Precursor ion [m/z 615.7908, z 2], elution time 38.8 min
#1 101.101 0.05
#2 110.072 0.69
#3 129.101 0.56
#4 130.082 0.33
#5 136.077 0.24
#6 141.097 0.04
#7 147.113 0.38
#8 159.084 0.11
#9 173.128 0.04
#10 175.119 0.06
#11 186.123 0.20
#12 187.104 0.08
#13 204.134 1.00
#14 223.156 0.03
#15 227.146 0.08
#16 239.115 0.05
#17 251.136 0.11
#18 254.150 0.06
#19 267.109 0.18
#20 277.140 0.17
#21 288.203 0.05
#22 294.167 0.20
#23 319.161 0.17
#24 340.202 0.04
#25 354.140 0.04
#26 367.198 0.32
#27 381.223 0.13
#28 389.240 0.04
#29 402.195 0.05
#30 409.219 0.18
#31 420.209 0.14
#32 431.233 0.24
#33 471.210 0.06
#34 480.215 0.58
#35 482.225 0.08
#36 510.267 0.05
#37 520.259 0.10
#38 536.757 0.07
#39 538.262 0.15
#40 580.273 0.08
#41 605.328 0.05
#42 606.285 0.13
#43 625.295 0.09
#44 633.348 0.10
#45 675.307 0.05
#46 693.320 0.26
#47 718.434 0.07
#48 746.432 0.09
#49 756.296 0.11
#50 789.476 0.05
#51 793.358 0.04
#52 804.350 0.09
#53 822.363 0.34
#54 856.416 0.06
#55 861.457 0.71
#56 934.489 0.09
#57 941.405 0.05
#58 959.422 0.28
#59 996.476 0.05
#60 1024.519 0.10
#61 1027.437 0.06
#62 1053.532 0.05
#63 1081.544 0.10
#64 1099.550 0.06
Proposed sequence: ASIHESWTDGK (very strong, 99%)
PTMs: none | Explained intensity: 60% | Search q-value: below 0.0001 | Taxon: Gallus gallus | Measured neutral mass: 1229.567 Da
Fragment assignments:
* 110.07 = imm H
* 129.10 = y1-H2O+
* 147.11 = y1+
* 186.12 = y2-H2O+
* 204.13 = y2+
* 239.12 = int HE-CO
* 254.15 = b3-H2O+
* 267.11 = int HE
* 319.16 = y3+
* 354.14 = int HES
* 381.22 = a4+
* 402.20 = y4-H2O+
* 409.22 = b4+
* 420.21 = y4+
* 471.21 = y8-H2O++
* 480.22 = y8++
* 510.27 = a5+
* 536.76 = y9++
* 538.26 = b5+
* 580.27 = y10++
* 606.29 = y5+
* 625.30 = b6+
* 675.31 = y6-H2O+
* 693.32 = y6+
* 793.36 = b7-H2O+
* 804.35 = y7-H2O+
* 822.36 = y7+
* 941.41 = y8-H2O+
* 959.42 = y8+
Another precursor seems to contribute: HRPELIDYGK (2+), giving b2+ 294.17, y3+ 367.20, y4+ 482.23, b4+ 520.26, b5+ 633.35, b6+ 746.43, b7+ 861.46, y8+ 934.49, b8+ 1024.52, b9+ 1081.54

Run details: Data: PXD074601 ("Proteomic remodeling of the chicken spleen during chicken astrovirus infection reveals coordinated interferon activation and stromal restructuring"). The sample analysed here came from Gallus gallus. Sample conditions: strain: specific-pathogen-free White Leghorn; material: spleen; time: 4 days post-infection. Proteolysis was carried out with trypsin. Acquired on Q Exactive.